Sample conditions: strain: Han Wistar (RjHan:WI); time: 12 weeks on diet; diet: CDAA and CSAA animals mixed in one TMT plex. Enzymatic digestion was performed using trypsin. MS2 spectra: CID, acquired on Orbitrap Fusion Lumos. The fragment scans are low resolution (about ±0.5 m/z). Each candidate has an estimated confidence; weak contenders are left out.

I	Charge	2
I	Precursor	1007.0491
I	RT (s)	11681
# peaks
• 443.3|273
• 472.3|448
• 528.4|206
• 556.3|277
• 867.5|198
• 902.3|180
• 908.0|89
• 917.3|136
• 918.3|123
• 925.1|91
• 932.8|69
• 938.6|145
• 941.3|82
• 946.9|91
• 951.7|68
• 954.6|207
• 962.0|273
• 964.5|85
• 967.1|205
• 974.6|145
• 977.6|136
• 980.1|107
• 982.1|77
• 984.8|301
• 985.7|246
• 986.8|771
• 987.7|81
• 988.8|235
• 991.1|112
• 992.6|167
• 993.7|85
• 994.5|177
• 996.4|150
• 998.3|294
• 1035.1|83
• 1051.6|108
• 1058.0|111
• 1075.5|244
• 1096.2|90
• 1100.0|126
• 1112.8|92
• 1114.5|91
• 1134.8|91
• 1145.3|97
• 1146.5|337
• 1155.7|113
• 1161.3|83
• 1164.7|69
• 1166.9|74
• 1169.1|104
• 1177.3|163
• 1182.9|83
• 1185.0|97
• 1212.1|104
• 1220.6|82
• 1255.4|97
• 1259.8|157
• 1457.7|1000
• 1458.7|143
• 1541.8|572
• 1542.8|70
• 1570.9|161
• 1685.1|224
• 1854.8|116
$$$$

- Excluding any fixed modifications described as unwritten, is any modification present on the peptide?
  Yes, namely a TMT 6/10/11-plex tag on the N-terminus and carbamidomethylation on C9.

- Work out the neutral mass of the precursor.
  2012.084 Da = 2 × (m/z − 1.00728).

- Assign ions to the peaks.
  {"472.3": "y4", "1075.5": "y9", "1146.5": "y10", "1259.8": "y11", "1457.7": "y13", "1570.9": "y14", "443.3": "b2", "556.3": "b3", "867.5": "b6", "938.6": "b7", "1051.6": "b8", "1541.8": "b12", "528.4": "a3", "998.3": "precursor-H2O++", "1458.7": "y13 isotope", "1542.8": "b12 isotope"}

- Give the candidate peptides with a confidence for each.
  [TMT6plex]-VNLPTIALC[Carbamidomethyl]NTDSPLR (prob. 0.99)